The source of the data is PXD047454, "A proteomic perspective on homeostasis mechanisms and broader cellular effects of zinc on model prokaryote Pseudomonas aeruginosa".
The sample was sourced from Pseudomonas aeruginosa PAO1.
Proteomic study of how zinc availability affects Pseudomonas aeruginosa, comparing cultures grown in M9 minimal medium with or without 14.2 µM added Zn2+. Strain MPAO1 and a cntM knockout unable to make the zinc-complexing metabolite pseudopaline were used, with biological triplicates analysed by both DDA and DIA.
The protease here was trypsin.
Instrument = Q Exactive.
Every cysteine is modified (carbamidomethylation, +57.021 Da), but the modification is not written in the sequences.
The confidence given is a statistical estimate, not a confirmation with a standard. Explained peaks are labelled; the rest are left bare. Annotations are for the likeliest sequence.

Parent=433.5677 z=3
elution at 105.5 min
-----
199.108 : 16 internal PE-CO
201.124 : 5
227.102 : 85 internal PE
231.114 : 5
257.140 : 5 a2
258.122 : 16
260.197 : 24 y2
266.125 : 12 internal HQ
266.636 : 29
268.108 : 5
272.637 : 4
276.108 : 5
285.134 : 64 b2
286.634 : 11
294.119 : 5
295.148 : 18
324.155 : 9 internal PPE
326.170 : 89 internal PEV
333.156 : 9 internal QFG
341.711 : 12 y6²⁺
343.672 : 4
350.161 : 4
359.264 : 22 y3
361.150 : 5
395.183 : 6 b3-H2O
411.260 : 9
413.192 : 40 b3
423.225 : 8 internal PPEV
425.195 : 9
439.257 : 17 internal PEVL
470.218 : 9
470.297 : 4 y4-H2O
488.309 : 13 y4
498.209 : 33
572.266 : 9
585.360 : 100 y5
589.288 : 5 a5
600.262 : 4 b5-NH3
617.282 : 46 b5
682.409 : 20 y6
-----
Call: FHQFGPPEVLK
Match confidence: 0.99
Also possible: nothing close
Mods: none
Elemental formula: C63H91N15O15
Monoisotopic mass: 1297.6819 Da
Bonds covered: 7 of 10
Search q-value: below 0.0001
From protein: Probable oxidoreductase (PA2491, Q9I0Z1)
Protein positions: 7-17
Taxon: Pseudomonas aeruginosa
Order not fixed by the main ion series: F1-H2, F4-G5, L10-K11